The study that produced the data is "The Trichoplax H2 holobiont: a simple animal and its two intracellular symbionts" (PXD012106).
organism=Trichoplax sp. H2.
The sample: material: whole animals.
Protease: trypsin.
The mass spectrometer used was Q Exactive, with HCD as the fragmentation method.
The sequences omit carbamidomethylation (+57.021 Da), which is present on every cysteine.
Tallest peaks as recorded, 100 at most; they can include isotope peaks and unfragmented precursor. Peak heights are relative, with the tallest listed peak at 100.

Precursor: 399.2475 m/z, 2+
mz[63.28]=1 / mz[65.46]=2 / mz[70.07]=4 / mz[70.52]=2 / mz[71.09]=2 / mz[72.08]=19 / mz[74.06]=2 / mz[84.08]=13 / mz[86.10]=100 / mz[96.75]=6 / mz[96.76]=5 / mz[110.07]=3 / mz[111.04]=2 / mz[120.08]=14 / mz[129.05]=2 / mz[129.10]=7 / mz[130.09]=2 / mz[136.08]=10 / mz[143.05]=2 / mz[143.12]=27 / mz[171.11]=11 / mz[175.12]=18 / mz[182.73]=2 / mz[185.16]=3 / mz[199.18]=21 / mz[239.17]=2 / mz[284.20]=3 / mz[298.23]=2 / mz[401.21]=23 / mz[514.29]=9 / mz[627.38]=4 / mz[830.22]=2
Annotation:
- y1, 175.12
- y3, 401.21
- y4, 514.29
- y5, 627.38
- b2, 171.11
- b3, 284.20
- a2, 143.12
- P immonium, 70.07
- L/I immonium, 86.10
Peptide candidates:
1) GLLLPER (confidence 0.90)
Theoretical neutral mass: 796.4807 Da; Precursor error: -0.3 ppm; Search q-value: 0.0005; From protein: Tubulin-specific chaperone D (TRIADDRAFT_21306, B3RN09); Residues: 371-377; Order taken from the database: G1-L2, P5-E6